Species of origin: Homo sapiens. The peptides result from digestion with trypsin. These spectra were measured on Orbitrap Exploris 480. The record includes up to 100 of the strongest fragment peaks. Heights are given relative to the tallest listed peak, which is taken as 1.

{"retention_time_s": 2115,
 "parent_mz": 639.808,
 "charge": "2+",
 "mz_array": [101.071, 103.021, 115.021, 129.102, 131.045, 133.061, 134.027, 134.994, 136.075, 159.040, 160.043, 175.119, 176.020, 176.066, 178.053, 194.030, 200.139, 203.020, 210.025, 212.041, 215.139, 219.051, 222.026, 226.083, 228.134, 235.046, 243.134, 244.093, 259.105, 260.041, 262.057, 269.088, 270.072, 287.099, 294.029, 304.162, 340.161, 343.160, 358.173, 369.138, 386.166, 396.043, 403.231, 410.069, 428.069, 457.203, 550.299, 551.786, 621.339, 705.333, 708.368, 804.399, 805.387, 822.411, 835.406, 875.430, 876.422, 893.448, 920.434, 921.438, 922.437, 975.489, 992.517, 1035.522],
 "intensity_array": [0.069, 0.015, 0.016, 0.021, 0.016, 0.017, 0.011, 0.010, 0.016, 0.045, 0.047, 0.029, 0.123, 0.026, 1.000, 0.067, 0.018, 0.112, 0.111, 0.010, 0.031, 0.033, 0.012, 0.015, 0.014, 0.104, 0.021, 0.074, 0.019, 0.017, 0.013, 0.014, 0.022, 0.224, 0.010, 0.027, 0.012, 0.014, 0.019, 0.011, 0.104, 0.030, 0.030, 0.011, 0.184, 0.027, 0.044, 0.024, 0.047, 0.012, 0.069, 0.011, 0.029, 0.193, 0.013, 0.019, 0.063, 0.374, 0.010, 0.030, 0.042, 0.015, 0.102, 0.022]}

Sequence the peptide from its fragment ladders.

With a charge of 2+, the precursor at m/z 639.808 amounts to 1277.601 Da as a neutral molecule.

The y ladder begins at 19.018 (water plus a proton) and is read from the C-terminus:
y1 175.119: +156.101 = R
y2 304.162: +129.043 = E
y3 403.231: +99.069 = V
y4 550.299: +147.068 = F
y5 621.339: +71.040 = A
y6 708.368: +87.029 = S
y7 822.411: +114.043 = N
y8 893.448: +71.037 = A
y9 992.517: +99.069 = V
Between the last y ion and the whole peptide (MH+): 286.09 = a gap, not read here

b series, reading in from the N-terminus, initial value a proton (1.007):
b1 159.040: +158.033 = D with the terminal +43.01
b2 287.099: +128.059 = Q
b3 386.166: +99.067 = V
b4 457.203: +71.037 = A

Spectrum assigned to (+43.01)-DQVANSAFVER (calc. 1277.600 Da).

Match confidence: high
Ions assigned: 175.119: y1, 304.162: y2, 403.231: y3, 550.299: y4, 621.339: y5, 708.368: y6, 822.411: y7, 893.448: y8, 992.517: y9, 159.040: b1, 287.099: b2, 386.166: b3, 457.203: b4, 804.399: y7-H2O, 805.387: y7-NH3, 875.430: y8-H2O, 876.422: y8-NH3, 975.489: y9-NH3, 551.786: y10-H2O++, 269.088: b2-H2O, 270.072: b2-NH3, 369.138: b3-NH3, 131.045: a1, 259.105: a2, 358.173: a3, 101.071: Q immonium